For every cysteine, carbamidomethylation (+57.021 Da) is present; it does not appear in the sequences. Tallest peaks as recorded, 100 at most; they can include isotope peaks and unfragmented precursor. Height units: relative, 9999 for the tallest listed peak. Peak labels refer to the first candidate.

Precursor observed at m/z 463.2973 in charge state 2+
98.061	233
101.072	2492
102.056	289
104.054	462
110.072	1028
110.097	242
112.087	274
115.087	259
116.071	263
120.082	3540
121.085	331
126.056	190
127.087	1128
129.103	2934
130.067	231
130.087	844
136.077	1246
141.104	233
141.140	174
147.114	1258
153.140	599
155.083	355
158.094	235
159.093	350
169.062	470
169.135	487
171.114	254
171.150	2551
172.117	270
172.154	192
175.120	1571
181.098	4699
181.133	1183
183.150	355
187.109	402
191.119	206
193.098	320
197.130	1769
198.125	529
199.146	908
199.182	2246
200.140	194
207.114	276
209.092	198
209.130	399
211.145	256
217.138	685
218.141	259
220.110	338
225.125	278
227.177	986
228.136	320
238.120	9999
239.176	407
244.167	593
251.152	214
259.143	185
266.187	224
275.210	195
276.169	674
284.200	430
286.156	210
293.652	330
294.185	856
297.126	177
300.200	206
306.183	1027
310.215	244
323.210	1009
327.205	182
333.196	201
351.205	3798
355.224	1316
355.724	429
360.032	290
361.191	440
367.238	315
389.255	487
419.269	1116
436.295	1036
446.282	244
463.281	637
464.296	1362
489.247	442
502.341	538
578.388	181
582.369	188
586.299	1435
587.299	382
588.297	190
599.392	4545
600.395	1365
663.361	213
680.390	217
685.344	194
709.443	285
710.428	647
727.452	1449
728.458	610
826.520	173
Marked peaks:
- 175.120: y1
- 276.169: y2
- 389.255: y3
- 502.341: y4
- 599.392: y5
- 300.200: y5²⁺
- 727.452: y6
- 826.520: y7
- 199.146: b2
- 327.205: b3
- 158.094: y1-NH3
- 259.143: y2-NH3
- 582.369: y5-NH3
- 709.443: y6-H2O
- 710.428: y6-NH3
- 355.224: y6-H2O²⁺
- 181.133: b2-H2O
- 171.150: a2
- 101.072: Q immonium
- 112.087: R-NH3 immonium
- 172.154: a2 isotope
- 355.724: y6-H2O²⁺ isotope
- 600.395: y5 isotope
- 728.458: y6 isotope
Match: VVQPLLTR
ID confidence: very strong
Molecular formula: C42H76N12O11
Monoisotopic mass: 924.5757 Da
Share of listed intensity explained: 27%
Cleavages seen: 7 of 7
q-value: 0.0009
Measured neutral mass: 924.580 Da

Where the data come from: The sample was sourced from Bombyx mori. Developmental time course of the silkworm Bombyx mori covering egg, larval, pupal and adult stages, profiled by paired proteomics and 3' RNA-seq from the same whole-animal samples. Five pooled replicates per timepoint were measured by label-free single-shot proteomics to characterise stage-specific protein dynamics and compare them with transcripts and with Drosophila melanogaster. Protease: trypsin. Fragmentation: HCD; instrument: Orbitrap Exploris 480.